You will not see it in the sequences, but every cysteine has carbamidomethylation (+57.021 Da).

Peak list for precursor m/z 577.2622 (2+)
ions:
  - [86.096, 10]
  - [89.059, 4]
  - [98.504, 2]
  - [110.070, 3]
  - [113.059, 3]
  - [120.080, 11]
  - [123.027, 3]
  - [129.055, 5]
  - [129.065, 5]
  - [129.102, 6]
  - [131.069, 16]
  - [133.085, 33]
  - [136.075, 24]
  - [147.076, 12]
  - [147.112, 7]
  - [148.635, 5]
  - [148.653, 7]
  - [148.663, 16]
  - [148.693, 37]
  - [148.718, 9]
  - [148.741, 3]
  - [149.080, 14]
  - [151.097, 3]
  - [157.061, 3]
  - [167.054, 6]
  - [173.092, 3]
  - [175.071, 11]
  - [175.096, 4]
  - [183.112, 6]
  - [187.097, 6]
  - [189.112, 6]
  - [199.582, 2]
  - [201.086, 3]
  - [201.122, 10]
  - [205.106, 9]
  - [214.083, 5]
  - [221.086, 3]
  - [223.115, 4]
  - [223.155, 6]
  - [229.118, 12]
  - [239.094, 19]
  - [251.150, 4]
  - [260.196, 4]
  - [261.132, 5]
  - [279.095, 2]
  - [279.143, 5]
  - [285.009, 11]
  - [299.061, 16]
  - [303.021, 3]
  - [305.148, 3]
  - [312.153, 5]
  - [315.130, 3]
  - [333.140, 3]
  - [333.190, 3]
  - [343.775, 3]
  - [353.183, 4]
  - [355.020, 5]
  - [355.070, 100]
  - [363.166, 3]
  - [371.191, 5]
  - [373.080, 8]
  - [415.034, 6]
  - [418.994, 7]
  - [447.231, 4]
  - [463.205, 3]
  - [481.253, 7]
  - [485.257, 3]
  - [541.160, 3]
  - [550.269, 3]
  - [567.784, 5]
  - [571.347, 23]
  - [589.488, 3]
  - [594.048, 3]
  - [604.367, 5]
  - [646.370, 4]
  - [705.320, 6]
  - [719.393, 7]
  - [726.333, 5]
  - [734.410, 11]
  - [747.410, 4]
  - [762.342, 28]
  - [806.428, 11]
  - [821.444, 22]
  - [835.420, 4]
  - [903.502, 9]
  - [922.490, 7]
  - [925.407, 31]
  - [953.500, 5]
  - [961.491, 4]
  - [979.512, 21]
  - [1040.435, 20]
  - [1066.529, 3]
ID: LDYGEENWK
How sure: 99%
Other candidates: none close
Modifications: none
Monoisotopic mass: 1152.5088 Da
Precursor error: +0.9 ppm
Matched intensity: 20%
Protein's organism: Homo sapiens
Order not fixed by the main ion series: none
Interpreted peaks:
925.407,y7
762.342,y6
136.075,imm(Y)
1040.435,y8
229.118,b2
86.096,imm(L/I)
201.122,a2
147.112,y1
129.102,y1-H2O
705.320,y5
447.231,y3
463.205,y7 2+
333.190,y2

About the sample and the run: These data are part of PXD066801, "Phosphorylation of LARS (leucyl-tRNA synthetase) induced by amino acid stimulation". organism=Homo sapiens. Recorded for this sample: strain: HEK293T; material: cells; genotype: overexpression of FLAG-tagged LARS; extract: anti-FLAG affinity purification, in-gel digest of LARS band. Peptides were generated by digestion with trypsin. Instrument | Orbitrap Eclipse.